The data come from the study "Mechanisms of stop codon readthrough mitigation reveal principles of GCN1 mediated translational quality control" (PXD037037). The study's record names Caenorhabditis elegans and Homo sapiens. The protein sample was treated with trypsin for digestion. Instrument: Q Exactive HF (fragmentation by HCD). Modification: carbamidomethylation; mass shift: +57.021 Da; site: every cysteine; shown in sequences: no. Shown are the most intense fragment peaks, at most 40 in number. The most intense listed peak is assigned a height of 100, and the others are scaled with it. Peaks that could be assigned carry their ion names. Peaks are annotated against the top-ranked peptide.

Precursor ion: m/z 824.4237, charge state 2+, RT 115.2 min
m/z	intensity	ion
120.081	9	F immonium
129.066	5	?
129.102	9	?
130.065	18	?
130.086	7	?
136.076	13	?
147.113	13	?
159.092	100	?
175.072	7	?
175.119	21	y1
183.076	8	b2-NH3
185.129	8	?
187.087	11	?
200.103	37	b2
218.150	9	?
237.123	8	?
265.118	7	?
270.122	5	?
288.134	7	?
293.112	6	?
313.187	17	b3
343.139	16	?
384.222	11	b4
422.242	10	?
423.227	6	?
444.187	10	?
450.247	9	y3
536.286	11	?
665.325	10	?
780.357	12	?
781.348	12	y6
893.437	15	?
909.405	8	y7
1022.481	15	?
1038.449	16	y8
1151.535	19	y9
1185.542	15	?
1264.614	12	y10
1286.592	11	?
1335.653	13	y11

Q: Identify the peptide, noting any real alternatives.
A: AQIALLEQSEDFQR (very high, 99%)

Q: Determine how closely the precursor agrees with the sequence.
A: Taking 824.4205 as the calculated m/z, the error equals +3.9 ppm.